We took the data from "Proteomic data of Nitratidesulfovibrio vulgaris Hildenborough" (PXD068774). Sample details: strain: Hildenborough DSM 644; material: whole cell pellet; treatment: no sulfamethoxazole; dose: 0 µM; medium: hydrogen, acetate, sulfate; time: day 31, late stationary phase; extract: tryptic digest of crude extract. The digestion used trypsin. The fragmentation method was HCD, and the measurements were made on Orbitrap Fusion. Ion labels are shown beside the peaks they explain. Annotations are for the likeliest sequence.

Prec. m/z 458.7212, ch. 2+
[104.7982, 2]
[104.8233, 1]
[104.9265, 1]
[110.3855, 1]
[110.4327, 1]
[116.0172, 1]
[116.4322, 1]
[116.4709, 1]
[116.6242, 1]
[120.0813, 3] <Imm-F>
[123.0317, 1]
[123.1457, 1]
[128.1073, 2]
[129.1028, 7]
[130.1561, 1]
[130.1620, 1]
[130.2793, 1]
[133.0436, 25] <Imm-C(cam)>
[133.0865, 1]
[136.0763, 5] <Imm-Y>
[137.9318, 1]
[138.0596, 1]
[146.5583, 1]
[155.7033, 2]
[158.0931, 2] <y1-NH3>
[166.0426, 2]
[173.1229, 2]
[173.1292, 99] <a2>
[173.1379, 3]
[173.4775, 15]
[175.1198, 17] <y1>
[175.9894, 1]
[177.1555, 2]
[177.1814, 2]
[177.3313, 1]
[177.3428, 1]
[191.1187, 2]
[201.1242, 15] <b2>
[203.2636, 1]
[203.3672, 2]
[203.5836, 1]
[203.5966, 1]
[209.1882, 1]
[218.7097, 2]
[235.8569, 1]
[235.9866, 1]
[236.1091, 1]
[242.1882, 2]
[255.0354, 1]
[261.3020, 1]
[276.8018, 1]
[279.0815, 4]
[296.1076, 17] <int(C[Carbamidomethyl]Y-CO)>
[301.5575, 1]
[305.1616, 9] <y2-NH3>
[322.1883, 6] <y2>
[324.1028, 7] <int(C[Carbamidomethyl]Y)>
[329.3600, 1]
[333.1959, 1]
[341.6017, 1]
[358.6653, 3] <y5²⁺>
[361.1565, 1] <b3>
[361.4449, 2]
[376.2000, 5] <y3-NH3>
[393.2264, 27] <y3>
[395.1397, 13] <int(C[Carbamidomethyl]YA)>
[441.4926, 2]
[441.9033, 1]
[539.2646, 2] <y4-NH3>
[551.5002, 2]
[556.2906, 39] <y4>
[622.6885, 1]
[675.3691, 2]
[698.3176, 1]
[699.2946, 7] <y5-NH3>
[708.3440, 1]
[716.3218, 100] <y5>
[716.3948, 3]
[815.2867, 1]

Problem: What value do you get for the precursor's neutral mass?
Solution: Computed: 915.428 Da. Method: (m/z − 1.00728) × 2.

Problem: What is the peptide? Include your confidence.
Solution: SLC[Carbamidomethyl]YAFR [99%]

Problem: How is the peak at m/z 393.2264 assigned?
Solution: The ion y3 accounts for m/z 393.2264: the last 3 residues (AFR), charge 1+.